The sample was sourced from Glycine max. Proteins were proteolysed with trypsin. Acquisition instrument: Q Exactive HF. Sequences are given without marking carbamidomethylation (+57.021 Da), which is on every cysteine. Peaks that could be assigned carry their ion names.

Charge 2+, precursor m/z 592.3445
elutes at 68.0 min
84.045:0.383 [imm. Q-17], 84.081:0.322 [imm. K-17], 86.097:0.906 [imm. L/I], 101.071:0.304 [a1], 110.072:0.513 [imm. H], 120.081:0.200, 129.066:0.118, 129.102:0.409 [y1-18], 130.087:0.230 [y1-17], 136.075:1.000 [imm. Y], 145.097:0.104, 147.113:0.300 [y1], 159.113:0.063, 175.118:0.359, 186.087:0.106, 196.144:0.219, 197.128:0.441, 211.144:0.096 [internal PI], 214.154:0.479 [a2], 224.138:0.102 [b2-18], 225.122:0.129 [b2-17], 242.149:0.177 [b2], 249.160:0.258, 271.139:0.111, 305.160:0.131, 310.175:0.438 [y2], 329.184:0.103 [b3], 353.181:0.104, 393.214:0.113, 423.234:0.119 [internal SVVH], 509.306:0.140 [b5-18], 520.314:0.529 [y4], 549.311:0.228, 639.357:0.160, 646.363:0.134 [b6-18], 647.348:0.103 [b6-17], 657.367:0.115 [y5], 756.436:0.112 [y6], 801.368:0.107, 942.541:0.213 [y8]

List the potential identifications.
QLSVVHPIYK (99%)

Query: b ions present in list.
b2 and b3.

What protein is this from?
Linoleate 9S-lipoxygenase-4 (LOX1.5, P38417), residues 531 to 540; number of other genes with the same peptide: 2.

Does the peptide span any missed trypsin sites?
No missed cleavages.

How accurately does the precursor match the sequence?
Since the calculated m/z is 592.3453, the error works out to -1.4 ppm.